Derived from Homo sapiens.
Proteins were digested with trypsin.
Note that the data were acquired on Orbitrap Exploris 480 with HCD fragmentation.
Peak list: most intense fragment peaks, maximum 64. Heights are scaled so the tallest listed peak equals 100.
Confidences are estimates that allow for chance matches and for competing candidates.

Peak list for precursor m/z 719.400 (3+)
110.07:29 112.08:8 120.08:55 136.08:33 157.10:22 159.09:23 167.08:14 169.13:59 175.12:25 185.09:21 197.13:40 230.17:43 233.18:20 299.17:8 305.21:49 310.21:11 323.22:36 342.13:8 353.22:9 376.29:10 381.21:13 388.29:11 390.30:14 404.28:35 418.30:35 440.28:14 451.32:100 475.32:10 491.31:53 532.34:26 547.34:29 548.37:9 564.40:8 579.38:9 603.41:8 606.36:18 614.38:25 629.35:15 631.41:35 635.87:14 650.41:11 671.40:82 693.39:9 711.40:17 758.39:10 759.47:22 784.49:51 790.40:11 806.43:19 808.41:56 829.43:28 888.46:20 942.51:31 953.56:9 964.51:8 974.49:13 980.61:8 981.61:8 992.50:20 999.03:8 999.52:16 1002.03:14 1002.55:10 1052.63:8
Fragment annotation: 136.08 immonium Y, 159.09 immonium W, 305.21 tag ion, 310.21 int. PVL, 376.29 a1, 381.21 int. PSPV, 404.28 b1, 451.32 y1, 491.31 b2, 614.38 y2, 671.40 y3, 693.39 b3, 784.49 y4, 790.40 b4-H2O, 808.41 b4, 964.51 a6, 974.49 b6-H2O, 980.61 y6, 981.61 y6+i, 992.50 b6
First choice: [TMTpro]-VSW[Oxidation]DPSPSPVLGYK[TMTpro] [0.90]
Monoisotopic mass: 2155.1811 Da
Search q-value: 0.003
Observed mass: 2155.178 Da